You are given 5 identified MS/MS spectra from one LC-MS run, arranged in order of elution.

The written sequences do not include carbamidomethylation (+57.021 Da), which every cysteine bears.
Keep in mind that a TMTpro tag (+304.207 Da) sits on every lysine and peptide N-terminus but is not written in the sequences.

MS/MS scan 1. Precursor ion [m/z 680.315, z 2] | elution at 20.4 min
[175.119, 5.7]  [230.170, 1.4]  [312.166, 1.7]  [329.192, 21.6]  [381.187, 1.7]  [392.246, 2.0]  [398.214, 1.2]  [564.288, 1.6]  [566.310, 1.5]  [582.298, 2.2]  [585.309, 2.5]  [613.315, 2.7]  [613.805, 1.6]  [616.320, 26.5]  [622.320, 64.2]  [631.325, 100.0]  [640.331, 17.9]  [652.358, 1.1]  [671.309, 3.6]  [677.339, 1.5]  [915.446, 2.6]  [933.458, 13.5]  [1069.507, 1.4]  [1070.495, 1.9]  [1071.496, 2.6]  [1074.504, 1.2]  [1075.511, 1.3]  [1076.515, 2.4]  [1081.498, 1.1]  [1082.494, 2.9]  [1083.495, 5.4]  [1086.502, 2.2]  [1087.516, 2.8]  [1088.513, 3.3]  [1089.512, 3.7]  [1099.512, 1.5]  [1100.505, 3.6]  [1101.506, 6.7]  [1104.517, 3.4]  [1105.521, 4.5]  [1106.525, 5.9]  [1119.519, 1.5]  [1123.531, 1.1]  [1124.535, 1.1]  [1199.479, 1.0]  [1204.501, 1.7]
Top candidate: SSSNPSS(ph)PGR
Conf.: probable
Explained intensity: 48%
Taxon: Homo sapiens
Measured neutral mass: 1358.615 Da
Order not shown by the fragments: N4-S7, P8-G9
Fragment matches:
[175.119, 5.7] [y1]  [230.170, 1.4] [?]  [312.166, 1.7] [y3-NH3]  [329.192, 21.6] [y3]  [381.187, 1.7] [?]  [392.246, 2.0] [b1]  [398.214, 1.2] [y4-H3PO4]  [564.288, 1.6] [?]  [566.310, 1.5] [b3]  [582.298, 2.2] [y6-H3PO4]  [585.309, 2.5] [?]  [613.315, 2.7] [?]  [613.805, 1.6] [?]  [616.320, 26.5] [?]  [622.320, 64.2] [?]  [631.325, 100.0] [parent-H3PO4 2+]  [640.331, 17.9] [?]  [652.358, 1.1] [?]  [671.309, 3.6] [parent-H2O 2+]  [677.339, 1.5] [?]  [915.446, 2.6] [?]  [933.458, 13.5] [b7-H3PO4]  [1069.507, 1.4] [?]  [1070.495, 1.9] [?]  [1071.496, 2.6] [?]  [1074.504, 1.2] [?]  [1075.511, 1.3] [?]  [1076.515, 2.4] [?]  [1081.498, 1.1] [?]  [1082.494, 2.9] [?]  [1083.495, 5.4] [?]  [1086.502, 2.2] [?]  [1087.516, 2.8] [b9-H3PO4]  [1088.513, 3.3] [b9-H3PO4 iso1]  [1089.512, 3.7] [b9-H3PO4 iso2]  [1099.512, 1.5] [?]  [1100.505, 3.6] [?]  [1101.506, 6.7] [?]  [1104.517, 3.4] [?]  [1105.521, 4.5] [?]  [1106.525, 5.9] [?]  [1119.519, 1.5] [?]  [1123.531, 1.1] [?]  [1124.535, 1.1] [?]  [1199.479, 1.0] [?]  [1204.501, 1.7] [?]

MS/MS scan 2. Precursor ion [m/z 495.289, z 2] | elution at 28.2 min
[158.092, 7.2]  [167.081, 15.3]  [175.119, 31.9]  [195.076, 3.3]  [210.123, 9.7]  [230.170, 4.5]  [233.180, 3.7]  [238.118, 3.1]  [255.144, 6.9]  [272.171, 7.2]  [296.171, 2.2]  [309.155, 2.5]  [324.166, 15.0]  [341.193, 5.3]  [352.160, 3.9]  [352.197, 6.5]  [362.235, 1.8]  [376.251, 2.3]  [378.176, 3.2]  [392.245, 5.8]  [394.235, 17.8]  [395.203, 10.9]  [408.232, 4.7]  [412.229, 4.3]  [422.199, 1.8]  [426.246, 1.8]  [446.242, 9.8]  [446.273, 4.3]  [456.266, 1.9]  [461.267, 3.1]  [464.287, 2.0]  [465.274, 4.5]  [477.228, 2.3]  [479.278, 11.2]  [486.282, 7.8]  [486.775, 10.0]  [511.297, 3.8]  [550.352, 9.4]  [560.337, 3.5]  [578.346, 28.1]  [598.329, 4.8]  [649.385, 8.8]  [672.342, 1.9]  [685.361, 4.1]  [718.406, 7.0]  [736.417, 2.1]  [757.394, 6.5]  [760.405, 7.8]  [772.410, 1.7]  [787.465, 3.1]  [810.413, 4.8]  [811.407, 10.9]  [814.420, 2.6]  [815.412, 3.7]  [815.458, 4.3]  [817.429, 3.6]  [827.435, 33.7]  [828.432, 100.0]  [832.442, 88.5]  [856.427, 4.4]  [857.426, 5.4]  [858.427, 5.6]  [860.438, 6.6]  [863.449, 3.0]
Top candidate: SSVAS(-h2o)PR
Conf.: probable
Explained intensity: 33%
Taxon: Homo sapiens
Measured neutral mass: 988.563 Da
Order not shown by the fragments: none
Fragment matches:
[158.092, 7.2] [y1-NH3]  [167.081, 15.3] [?]  [175.119, 31.9] [y1]  [195.076, 3.3] [?]  [210.123, 9.7] [?]  [230.170, 4.5] [?]  [233.180, 3.7] [?]  [238.118, 3.1] [int. AS(-h2o)P]  [255.144, 6.9] [y2-NH3]  [272.171, 7.2] [y2]  [296.171, 2.2] [?]  [309.155, 2.5] [?]  [324.166, 15.0] [y3-NH3]  [341.193, 5.3] [y3]  [352.160, 3.9] [?]  [352.197, 6.5] [?]  [362.235, 1.8] [?]  [376.251, 2.3] [?]  [378.176, 3.2] [?]  [392.245, 5.8] [b1]  [394.235, 17.8] [?]  [395.203, 10.9] [y4-NH3]  [408.232, 4.7] [?]  [412.229, 4.3] [y4]  [422.199, 1.8] [?]  [426.246, 1.8] [?]  [446.242, 9.8] [?]  [446.273, 4.3] [?]  [456.266, 1.9] [?]  [461.267, 3.1] [b2-H2O]  [464.287, 2.0] [?]  [465.274, 4.5] [?]  [477.228, 2.3] [?]  [479.278, 11.2] [b2]  [486.282, 7.8] [parent-H2O 2+]  [486.775, 10.0] [parent-NH3 2+]  [511.297, 3.8] [y5]  [550.352, 9.4] [a3]  [560.337, 3.5] [b3-H2O]  [578.346, 28.1] [b3]  [598.329, 4.8] [y6]  [649.385, 8.8] [b4]  [672.342, 1.9] [?]  [685.361, 4.1] [?]  [718.406, 7.0] [b5]  [736.417, 2.1] [?]  [757.394, 6.5] [?]  [760.405, 7.8] [?]  [772.410, 1.7] [?]  [787.465, 3.1] [a6]  [810.413, 4.8] [?]  [811.407, 10.9] [?]  [814.420, 2.6] [?]  [815.412, 3.7] [?]  [815.458, 4.3] [b6]  [817.429, 3.6] [?]  [827.435, 33.7] [?]  [828.432, 100.0] [?]  [832.442, 88.5] [?]  [856.427, 4.4] [?]  [857.426, 5.4] [?]  [858.427, 5.6] [?]  [860.438, 6.6] [?]  [863.449, 3.0] [?]

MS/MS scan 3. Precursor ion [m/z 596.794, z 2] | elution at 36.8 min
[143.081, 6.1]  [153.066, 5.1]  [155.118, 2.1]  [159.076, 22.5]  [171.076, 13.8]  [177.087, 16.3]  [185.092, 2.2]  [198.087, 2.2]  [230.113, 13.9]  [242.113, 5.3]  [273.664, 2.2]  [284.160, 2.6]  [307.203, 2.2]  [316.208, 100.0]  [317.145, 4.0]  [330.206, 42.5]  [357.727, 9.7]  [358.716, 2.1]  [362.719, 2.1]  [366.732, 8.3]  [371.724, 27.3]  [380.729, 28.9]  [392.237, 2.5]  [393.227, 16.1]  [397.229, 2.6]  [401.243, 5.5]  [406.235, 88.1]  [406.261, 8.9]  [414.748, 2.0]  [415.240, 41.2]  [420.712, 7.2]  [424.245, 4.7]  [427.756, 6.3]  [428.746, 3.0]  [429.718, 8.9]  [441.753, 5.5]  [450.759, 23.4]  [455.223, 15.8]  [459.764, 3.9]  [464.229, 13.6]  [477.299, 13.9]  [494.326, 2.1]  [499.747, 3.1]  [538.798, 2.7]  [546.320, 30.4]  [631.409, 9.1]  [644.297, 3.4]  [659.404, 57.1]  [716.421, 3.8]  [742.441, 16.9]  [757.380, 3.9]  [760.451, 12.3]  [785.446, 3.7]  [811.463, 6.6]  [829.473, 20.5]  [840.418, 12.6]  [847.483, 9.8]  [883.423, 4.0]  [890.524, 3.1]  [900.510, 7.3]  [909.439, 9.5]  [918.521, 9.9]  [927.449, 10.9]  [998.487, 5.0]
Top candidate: TAS(ph)LTSAAS
Conf.: secure
Explained intensity: 28%
Taxon: Homo sapiens
Measured neutral mass: 1191.573 Da
Order not shown by the fragments: T5-A7, A8-S9
Fragment matches:
[143.081, 6.1] [?]  [153.066, 5.1] [?]  [155.118, 2.1] [?]  [159.076, 22.5] [y2-H2O]  [171.076, 13.8] [?]  [177.087, 16.3] [y2]  [185.092, 2.2] [?]  [198.087, 2.2] [?]  [230.113, 13.9] [y3-H2O]  [242.113, 5.3] [?]  [273.664, 2.2] [?]  [284.160, 2.6] [?]  [307.203, 2.2] [?]  [316.208, 100.0] [?]  [317.145, 4.0] [y4-H2O]  [330.206, 42.5] [?]  [357.727, 9.7] [?]  [358.716, 2.1] [?]  [362.719, 2.1] [?]  [366.732, 8.3] [?]  [371.724, 27.3] [?]  [380.729, 28.9] [?]  [392.237, 2.5] [?]  [393.227, 16.1] [?]  [397.229, 2.6] [?]  [401.243, 5.5] [?]  [406.235, 88.1] [?]  [406.261, 8.9] [b1]  [414.748, 2.0] [?]  [415.240, 41.2] [?]  [420.712, 7.2] [?]  [424.245, 4.7] [?]  [427.756, 6.3] [?]  [428.746, 3.0] [?]  [429.718, 8.9] [?]  [441.753, 5.5] [?]  [450.759, 23.4] [?]  [455.223, 15.8] [?]  [459.764, 3.9] [?]  [464.229, 13.6] [?]  [477.299, 13.9] [b2]  [494.326, 2.1] [?]  [499.747, 3.1] [?]  [538.798, 2.7] [?]  [546.320, 30.4] [b3-H3PO4]  [631.409, 9.1] [?]  [644.297, 3.4] [b3]  [659.404, 57.1] [b4-H3PO4]  [716.421, 3.8] [?]  [742.441, 16.9] [?]  [757.380, 3.9] [b4]  [760.451, 12.3] [b5-H3PO4]  [785.446, 3.7] [?]  [811.463, 6.6] [?]  [829.473, 20.5] [?]  [840.418, 12.6] [b5-H2O]  [847.483, 9.8] [b6-H3PO4]  [883.423, 4.0] [?]  [890.524, 3.1] [?]  [900.510, 7.3] [?]  [909.439, 9.5] [?]  [918.521, 9.9] [b7-H3PO4]  [927.449, 10.9] [b6-H2O]  [998.487, 5.0] [b7-H2O]

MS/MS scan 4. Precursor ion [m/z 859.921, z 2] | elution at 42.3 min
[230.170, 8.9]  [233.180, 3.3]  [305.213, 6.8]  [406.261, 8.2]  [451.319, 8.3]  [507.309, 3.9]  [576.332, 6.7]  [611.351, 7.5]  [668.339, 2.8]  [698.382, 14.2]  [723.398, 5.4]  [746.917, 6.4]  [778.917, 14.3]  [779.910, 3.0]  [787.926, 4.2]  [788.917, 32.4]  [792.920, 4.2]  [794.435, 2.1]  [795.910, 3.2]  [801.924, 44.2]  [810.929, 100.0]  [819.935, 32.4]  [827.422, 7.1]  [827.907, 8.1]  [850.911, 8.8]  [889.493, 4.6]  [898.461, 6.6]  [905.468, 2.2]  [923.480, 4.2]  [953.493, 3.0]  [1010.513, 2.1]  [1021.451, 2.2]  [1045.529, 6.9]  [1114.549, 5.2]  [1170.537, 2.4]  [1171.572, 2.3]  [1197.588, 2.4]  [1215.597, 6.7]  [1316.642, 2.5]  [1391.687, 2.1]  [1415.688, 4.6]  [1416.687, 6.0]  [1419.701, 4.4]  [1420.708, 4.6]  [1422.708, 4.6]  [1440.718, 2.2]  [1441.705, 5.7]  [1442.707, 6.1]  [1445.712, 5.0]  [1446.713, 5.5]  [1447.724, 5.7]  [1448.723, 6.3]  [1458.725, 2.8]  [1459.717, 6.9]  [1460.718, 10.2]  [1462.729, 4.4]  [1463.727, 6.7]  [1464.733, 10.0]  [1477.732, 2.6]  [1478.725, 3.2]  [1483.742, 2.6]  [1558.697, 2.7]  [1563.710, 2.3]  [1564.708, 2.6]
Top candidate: TTS(ph)FAESCK
Conf.: secure
Explained intensity: 41%
Taxon: Homo sapiens
Measured neutral mass: 1717.827 Da
Order not shown by the fragments: none
Fragment matches:
[230.170, 8.9] [?]  [233.180, 3.3] [?]  [305.213, 6.8] [intact tag]  [406.261, 8.2] [b1]  [451.319, 8.3] [y1]  [507.309, 3.9] [b2]  [576.332, 6.7] [b3-H3PO4]  [611.351, 7.5] [y2]  [668.339, 2.8] [?]  [698.382, 14.2] [y3]  [723.398, 5.4] [b4-H3PO4]  [746.917, 6.4] [?]  [778.917, 14.3] [?]  [779.910, 3.0] [?]  [787.926, 4.2] [?]  [788.917, 32.4] [?]  [792.920, 4.2] [?]  [794.435, 2.1] [b5-H3PO4]  [795.910, 3.2] [?]  [801.924, 44.2] [?]  [810.929, 100.0] [parent-H3PO4 2+]  [819.935, 32.4] [?]  [827.422, 7.1] [y4]  [827.907, 8.1] [?]  [850.911, 8.8] [parent-H2O 2+]  [889.493, 4.6] [?]  [898.461, 6.6] [y5]  [905.468, 2.2] [?]  [923.480, 4.2] [b6-H3PO4]  [953.493, 3.0] [?]  [1010.513, 2.1] [b7-H3PO4]  [1021.451, 2.2] [b6]  [1045.529, 6.9] [y6]  [1114.549, 5.2] [y7-H3PO4]  [1170.537, 2.4] [b8-H3PO4]  [1171.572, 2.3] [?]  [1197.588, 2.4] [?]  [1215.597, 6.7] [y8-H3PO4]  [1316.642, 2.5] [?]  [1391.687, 2.1] [?]  [1415.688, 4.6] [?]  [1416.687, 6.0] [?]  [1419.701, 4.4] [?]  [1420.708, 4.6] [?]  [1422.708, 4.6] [?]  [1440.718, 2.2] [?]  [1441.705, 5.7] [?]  [1442.707, 6.1] [?]  [1445.712, 5.0] [?]  [1446.713, 5.5] [?]  [1447.724, 5.7] [?]  [1448.723, 6.3] [?]  [1458.725, 2.8] [?]  [1459.717, 6.9] [?]  [1460.718, 10.2] [?]  [1462.729, 4.4] [?]  [1463.727, 6.7] [?]  [1464.733, 10.0] [?]  [1477.732, 2.6] [?]  [1478.725, 3.2] [?]  [1483.742, 2.6] [?]  [1558.697, 2.7] [?]  [1563.710, 2.3] [?]  [1564.708, 2.6] [?]

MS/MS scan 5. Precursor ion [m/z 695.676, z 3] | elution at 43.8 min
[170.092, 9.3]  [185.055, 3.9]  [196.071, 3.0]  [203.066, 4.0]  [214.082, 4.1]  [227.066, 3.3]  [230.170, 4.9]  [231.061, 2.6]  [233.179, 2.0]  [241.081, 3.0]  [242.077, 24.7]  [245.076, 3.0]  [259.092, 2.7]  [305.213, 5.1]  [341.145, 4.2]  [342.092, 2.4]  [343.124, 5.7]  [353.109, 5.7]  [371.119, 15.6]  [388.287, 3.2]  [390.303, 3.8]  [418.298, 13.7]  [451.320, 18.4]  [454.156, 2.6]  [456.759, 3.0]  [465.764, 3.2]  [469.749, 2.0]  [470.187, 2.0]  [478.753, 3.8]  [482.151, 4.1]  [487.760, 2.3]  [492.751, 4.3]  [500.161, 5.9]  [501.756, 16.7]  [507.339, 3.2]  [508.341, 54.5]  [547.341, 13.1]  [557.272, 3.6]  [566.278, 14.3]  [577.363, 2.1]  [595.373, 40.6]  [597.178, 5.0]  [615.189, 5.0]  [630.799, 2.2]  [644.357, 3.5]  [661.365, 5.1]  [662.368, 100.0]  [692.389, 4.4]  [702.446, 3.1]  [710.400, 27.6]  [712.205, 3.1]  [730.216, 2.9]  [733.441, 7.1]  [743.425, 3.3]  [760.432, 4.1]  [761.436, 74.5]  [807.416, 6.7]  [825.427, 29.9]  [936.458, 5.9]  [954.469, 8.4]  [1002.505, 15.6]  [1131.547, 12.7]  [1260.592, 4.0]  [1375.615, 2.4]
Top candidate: IEDVGS(-h2o)DEEDDSGK
Conf.: probable
Explained intensity: 79%
Measured neutral mass: 2084.006 Da
Order not shown by the fragments: G5-D7
Fragment matches:
[170.092, 9.3] [?]  [185.055, 3.9] [int. S(-h2o)D]  [196.071, 3.0] [?]  [203.066, 4.0] [int. DS]  [214.082, 4.1] [?]  [227.066, 3.3] [int. ED-H2O]  [230.170, 4.9] [?]  [231.061, 2.6] [int. DD]  [233.179, 2.0] [?]  [241.081, 3.0] [int. EE-H2O]  [242.077, 24.7] [int. GS(-h2o)D]  [245.076, 3.0] [int. ED]  [259.092, 2.7] [int. EE]  [305.213, 5.1] [intact tag]  [341.145, 4.2] [int. DVGS(-h2o)]  [342.092, 2.4] [?]  [343.124, 5.7] [?]  [353.109, 5.7] [?]  [371.119, 15.6] [int. GS(-h2o)DE]  [388.287, 3.2] [?]  [390.303, 3.8] [a1]  [418.298, 13.7] [b1]  [451.320, 18.4] [y1]  [454.156, 2.6] [?]  [456.759, 3.0] [?]  [465.764, 3.2] [?]  [469.749, 2.0] [?]  [470.187, 2.0] [?]  [478.753, 3.8] [?]  [482.151, 4.1] [?]  [487.760, 2.3] [?]  [492.751, 4.3] [?]  [500.161, 5.9] [?]  [501.756, 16.7] [?]  [507.339, 3.2] [?]  [508.341, 54.5] [y2]  [547.341, 13.1] [b2]  [557.272, 3.6] [?]  [566.278, 14.3] [?]  [577.363, 2.1] [y3-H2O]  [595.373, 40.6] [y3]  [597.178, 5.0] [?]  [615.189, 5.0] [?]  [630.799, 2.2] [?]  [644.357, 3.5] [b3-H2O]  [661.365, 5.1] [?]  [662.368, 100.0] [b3]  [692.389, 4.4] [y4-H2O]  [702.446, 3.1] [?]  [710.400, 27.6] [y4]  [712.205, 3.1] [?]  [730.216, 2.9] [?]  [733.441, 7.1] [a4]  [743.425, 3.3] [b4-H2O]  [760.432, 4.1] [?]  [761.436, 74.5] [b4]  [807.416, 6.7] [y5-H2O]  [825.427, 29.9] [y5]  [936.458, 5.9] [y6-H2O]  [954.469, 8.4] [y6]  [1002.505, 15.6] [b7]  [1131.547, 12.7] [b8]  [1260.592, 4.0] [b9]  [1375.615, 2.4] [b10]

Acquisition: Species of origin: Homo sapiens. SDS lysis, reduction/alkylation, methanol/chloroform precipitation, Lys-C/trypsin digestion, Fe-NTA phosphopeptide enrichment, TMTpro 18plex labelling, high-pH reversed-phase fractionation into 24 fractions, LC-MS/MS on Orbitrap Ascend. Protease for the digest: trypsin. The instrument was Orbitrap Ascend, and the fragmentation method was HCD.